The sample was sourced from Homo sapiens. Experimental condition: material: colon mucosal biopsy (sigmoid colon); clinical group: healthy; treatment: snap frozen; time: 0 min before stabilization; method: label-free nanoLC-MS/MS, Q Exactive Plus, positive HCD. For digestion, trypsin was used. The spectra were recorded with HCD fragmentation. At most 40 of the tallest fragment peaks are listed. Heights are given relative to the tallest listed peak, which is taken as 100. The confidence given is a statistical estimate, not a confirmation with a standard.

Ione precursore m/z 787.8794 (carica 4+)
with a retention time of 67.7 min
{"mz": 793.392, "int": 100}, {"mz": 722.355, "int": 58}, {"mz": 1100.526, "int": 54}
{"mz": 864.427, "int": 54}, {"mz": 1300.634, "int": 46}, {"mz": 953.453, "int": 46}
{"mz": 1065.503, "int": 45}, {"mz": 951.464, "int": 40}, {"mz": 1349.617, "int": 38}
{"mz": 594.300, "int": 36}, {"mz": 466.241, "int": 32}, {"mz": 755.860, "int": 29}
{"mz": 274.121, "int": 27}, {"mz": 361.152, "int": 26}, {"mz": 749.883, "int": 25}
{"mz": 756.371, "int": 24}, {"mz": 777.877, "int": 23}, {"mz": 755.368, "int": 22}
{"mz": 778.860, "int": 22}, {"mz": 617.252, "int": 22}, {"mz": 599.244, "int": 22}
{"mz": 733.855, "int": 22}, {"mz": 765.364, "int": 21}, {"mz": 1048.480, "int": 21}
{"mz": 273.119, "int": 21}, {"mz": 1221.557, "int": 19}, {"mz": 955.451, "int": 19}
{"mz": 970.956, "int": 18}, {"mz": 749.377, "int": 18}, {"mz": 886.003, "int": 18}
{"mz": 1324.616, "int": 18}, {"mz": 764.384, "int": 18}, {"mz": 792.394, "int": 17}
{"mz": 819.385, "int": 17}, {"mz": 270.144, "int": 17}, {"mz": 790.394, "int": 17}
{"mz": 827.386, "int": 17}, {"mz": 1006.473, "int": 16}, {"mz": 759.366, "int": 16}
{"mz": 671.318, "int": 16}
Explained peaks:
466.24: y3
594.30: y4
722.36: y5
793.39: y6
864.43: y7
951.46: y8
1065.50: y9
733.86: y27++++
273.12: b3
617.25: b6
827.39: b8
955.45: b9
671.32: b12++
970.96: b18++
1006.47: b19++
1048.48: y9-NH3
599.24: b6-H2O
1324.62: b12-NH3
Call: QSGQTDPLQKEELQSGVDAANSAAQQYQR isolated at M+1
Probability: 90%
Molecular formula: C129H207N41O51
Theoretical neutral mass: 3146.4865 Da
Matched intensity: 51%
Bonds covered: 15 of 28
Protein: Ras GTPase-activating-like protein IQGAP1 (IQGAP1, P46940)
Species: Homo sapiens
Precursor neutral mass: 3147.488 Da (M+1 peak)